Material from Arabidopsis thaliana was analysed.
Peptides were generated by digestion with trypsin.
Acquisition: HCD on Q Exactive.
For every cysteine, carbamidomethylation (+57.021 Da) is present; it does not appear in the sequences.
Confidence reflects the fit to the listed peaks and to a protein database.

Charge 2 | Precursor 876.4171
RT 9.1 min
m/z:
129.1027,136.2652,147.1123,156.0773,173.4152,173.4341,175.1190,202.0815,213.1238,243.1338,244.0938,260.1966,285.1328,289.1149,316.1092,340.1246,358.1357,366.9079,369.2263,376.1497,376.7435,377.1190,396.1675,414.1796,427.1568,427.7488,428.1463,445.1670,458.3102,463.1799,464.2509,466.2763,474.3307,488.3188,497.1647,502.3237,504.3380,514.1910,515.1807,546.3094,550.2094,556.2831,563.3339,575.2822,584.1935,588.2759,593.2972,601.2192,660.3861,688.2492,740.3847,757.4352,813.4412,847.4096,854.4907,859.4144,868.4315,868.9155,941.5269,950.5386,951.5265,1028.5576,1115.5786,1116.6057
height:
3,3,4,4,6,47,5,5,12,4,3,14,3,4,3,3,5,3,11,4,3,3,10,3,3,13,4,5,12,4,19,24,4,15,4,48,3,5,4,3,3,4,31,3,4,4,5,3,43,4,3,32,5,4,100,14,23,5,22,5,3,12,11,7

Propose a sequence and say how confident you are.
SSSNSSSSSSPPPPPPPR - almost certain, 99%

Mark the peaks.
y1 = 175.1190 | SN internal = 202.0815 | b3-H2O = 244.0938 | SSN internal = 289.1149 | b4-H2O = 358.1357 | y3 = 369.2263 | b4 = 376.1497 | b5-H2O = 445.1670 | b5 = 463.1799 | y4 = 466.2763 | y5-NH3 = 546.3094 | b6 = 550.2094 | y5 = 563.3339 | y12-NH3(2+) = 593.2972 | y6 = 660.3861 | y7 = 757.4352 | y8 = 854.4907 | y9 = 941.5269 | y10 = 1028.5576 | y11 = 1115.5786

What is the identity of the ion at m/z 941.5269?
m/z 941.5269 is y9: the last 9 residues (SPPPPPPPR), charge 1+.

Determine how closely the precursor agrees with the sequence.
Computed m/z 876.4134, giving +4.2 ppm error.